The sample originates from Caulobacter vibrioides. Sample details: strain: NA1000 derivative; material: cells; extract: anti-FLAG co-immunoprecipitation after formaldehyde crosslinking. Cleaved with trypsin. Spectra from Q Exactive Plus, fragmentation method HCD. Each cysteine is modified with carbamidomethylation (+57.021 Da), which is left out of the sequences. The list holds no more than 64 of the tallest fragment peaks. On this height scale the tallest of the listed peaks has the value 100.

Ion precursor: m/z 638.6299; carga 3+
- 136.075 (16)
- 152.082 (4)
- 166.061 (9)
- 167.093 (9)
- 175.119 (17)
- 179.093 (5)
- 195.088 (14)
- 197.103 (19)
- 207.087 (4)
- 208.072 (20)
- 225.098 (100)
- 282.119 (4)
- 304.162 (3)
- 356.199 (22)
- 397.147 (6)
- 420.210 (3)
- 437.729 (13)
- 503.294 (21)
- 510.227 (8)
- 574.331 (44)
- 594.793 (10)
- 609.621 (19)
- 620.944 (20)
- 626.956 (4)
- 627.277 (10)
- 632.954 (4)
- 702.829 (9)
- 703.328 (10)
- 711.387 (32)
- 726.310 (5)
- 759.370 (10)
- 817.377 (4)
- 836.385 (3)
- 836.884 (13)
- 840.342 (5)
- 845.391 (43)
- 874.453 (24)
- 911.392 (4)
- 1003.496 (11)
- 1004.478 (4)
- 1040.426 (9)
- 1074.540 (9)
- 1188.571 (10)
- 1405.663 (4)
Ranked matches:
1. SHGDLSENAEYHAAKER, near certain, 99%
PTMs: none; Elemental formula: C79H120N26O30; Intensity explained: 86%; Backbone bonds with an ion: 14 of 16; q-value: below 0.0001; Protein: Transcription elongation factor GreA (greA, B8H1V7); Position in protein: 38-54; Observed mass: 1912.868 Da
Peaks accounted for:
136.08  imm Y
167.09  internal-HG-CO
175.12  y1
195.09  internal-HG
197.10  a2
207.09  b2-H2O
225.10  b2
282.12  b3
304.16  y2
356.20  y6 2+
397.15  b4
437.73  y7 2+
503.29  y4
510.23  b5
574.33  y5
594.79  y10 2+
609.62  y16 3+
632.95  parent-NH3 3+
702.83  y12 2+
703.33  y12 2+ 13C
711.39  y6
726.31  b7
759.37  y13 2+
836.39  y15-H2O 2+
836.88  y15-NH3 2+
840.34  b8
845.39  y15 2+
874.45  y7
911.39  b9
1003.50  y8
1040.43  b10
1074.54  y9
1188.57  y10